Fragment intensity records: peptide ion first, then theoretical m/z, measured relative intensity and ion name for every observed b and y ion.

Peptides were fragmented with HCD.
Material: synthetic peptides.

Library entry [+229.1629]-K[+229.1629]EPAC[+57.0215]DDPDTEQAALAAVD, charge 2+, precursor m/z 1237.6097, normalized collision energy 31
233.113 2 y2
587.428 5 b1
716.471 14 b2
743.866 27 b9^2
794.390 6 b10^2
858.911 23 b11^2
884.561 3 b4
922.940 50 b12^2
958.459 79 b13^2
993.978 100 b14^2
1050.520 40 b15^2
1086.038 36 b16^2
1121.557 15 b17^2
1159.618 9 b6
1171.091 4 b18^2
1274.645 29 b7
1486.725 2 b9
1716.815 1 b11

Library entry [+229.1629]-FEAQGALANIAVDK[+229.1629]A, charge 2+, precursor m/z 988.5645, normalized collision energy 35
377.239 25 b1
447.313 100 y2
506.281 54 b2
562.340 27 y3
577.318 29 b3
661.408 17 y4
705.377 40 b4
732.445 33 y5
762.398 30 b5
833.435 52 b6
845.529 15 y6
944.041 12 b14^2
946.520 32 b7
959.572 17 y7
1017.557 22 b8
1030.609 22 y8
1131.600 25 b9
1143.693 12 y9
1214.731 5 y10
1244.684 16 b10
1271.752 17 y11
1315.721 11 b11
1414.789 6 b12
1470.848 8 y13
1529.816 14 b13

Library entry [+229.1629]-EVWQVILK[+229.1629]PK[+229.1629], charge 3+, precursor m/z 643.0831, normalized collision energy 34
359.213 22 b1
376.276 7 y1
415.797 15 y3^2
458.281 19 b2
472.339 23 y4^2
473.328 100 y2
528.881 21 y5^2
578.415 11 y6^2
642.444 17 y7^2
644.361 12 b3
727.960 99 b8^2
735.484 23 y8^2
772.419 24 b4
785.018 16 y9^2
830.586 13 y3
871.488 20 b5
943.670 13 y4
984.572 11 b6
1056.755 6 y5
1097.656 7 b7

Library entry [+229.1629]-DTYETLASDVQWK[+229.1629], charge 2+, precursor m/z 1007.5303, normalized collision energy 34
345.197 62 b1
376.276 100 y1
446.245 47 b2
562.355 78 y2
609.308 36 b3
690.414 47 y3
738.351 65 b4
789.482 58 y4
839.398 64 b5
904.509 22 y5
952.482 44 b6
991.541 62 y6
1023.520 47 b7
1062.578 47 y7
1110.552 13 b8
1175.662 16 y8
1225.579 58 b9
1276.710 27 y9
1324.647 18 b10
1452.706 20 b11

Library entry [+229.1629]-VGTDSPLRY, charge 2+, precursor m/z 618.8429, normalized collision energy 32
182.081 3 y1
329.239 14 b1
338.182 3 y2
386.260 3 b2
487.308 4 b3
528.306 16 b8^2
548.319 6 y4
602.335 100 b4
635.351 89 y5
689.367 35 b5
750.378 3 y6
786.419 2 b6
851.426 2 y7
899.504 11 b7
908.447 18 y8

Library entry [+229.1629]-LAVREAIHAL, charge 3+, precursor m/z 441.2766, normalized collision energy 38
132.102 28 y1
203.139 16 y2
335.234 9 b4^2
340.198 5 y3
343.254 10 b1
399.755 28 b5^2
414.291 16 b2
491.816 100 b7^2
513.360 8 b3
560.345 16 b8^2
798.503 5 b5
869.541 10 b6
982.625 5 b7

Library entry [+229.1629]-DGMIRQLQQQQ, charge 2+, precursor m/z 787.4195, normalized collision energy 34
147.076 32 y1
275.135 7 y2
345.197 100 b1
401.726 16 b5^2
402.219 28 b2
403.194 2 y3
465.755 11 b6^2
522.297 6 b7^2
533.259 33 b3
586.326 26 b8^2
646.343 22 b4
650.356 34 b9^2
714.385 46 b10^2
802.444 9 b5
928.496 8 y7
930.503 4 b6
1043.587 6 b7
1171.646 11 b8
1172.620 7 y9
1229.642 43 y10
1299.704 6 b9

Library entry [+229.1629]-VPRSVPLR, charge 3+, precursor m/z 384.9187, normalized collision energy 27
175.119 4 y1
291.700 2 b3^2
329.239 2 b1
384.750 6 b5^2
385.256 100 y3
412.759 1 y7^2
433.276 1 b6^2
489.819 6 b7^2
571.356 2 y5

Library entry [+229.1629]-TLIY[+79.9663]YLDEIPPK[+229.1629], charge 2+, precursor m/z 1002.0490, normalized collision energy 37
331.218 17 b1
376.276 46 y1
444.302 26 b2
473.328 26 y2
557.386 21 b3
570.381 100 y3
683.465 5 y4
800.416 14 b4
812.508 3 y5
927.535 3 y6
963.479 10 b5
1040.619 2 y7
1076.563 6 b6
1191.590 17 b7
1203.682 1 y8
1320.633 18 b8
1433.717 6 b9

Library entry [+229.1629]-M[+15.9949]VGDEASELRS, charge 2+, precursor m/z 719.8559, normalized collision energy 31
262.151 5 y2
375.235 100 y3
377.206 24 b1
476.274 9 b2
504.278 4 y4
533.295 3 b3
591.310 4 y5
648.322 32 b4
662.347 28 y6
667.335 41 b10^2
777.365 12 b5
791.389 56 y7
848.402 6 b6
906.416 2 y8
935.434 5 b7
963.438 17 y9
1062.506 19 y10
1064.477 23 b8
1177.561 2 b9

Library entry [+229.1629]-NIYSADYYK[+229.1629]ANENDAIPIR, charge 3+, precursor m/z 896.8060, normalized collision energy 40
175.119 56 y1
288.203 3 y2
344.213 100 b1
385.256 52 y3
457.297 50 b2
498.340 11 y4
569.377 100 y5
620.361 26 b3
684.404 11 y6
707.393 17 b4
735.417 3 y11^2
778.430 9 b5
788.924 16 b9^2
798.447 14 y7
816.949 5 y12^2
824.443 6 b10^2
881.464 5 b11^2
893.457 59 b6
898.481 14 y13^2
927.489 7 y8
945.986 4 b12^2
955.994 2 y14^2
991.513 2 y15^2
1003.007 2 b13^2
1035.029 4 y16^2
1041.532 13 y9
1056.520 15 b7
1060.521 29 b14^2
1096.039 6 b15^2
1112.569 24 y10
1116.560 4 y17^2
1152.581 2 b16^2
1173.102 2 y18^2
1219.583 9 b8
1469.827 3 y11
1632.891 2 y12

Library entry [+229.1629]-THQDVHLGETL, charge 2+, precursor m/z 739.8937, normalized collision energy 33
132.102 1 y1
233.150 6 y2
331.218 5 b1
405.719 10 b5^2
419.214 1 y4
468.277 6 b2
474.248 100 b6^2
530.790 33 b7^2
532.298 7 y5
559.301 31 b8^2
596.335 5 b3
623.823 60 b9^2
669.357 13 y6
674.346 21 b10^2
711.362 54 b4
768.425 10 y7
810.431 43 b5
947.490 18 b6
1060.574 2 b7
1148.569 2 y10
1246.638 1 b9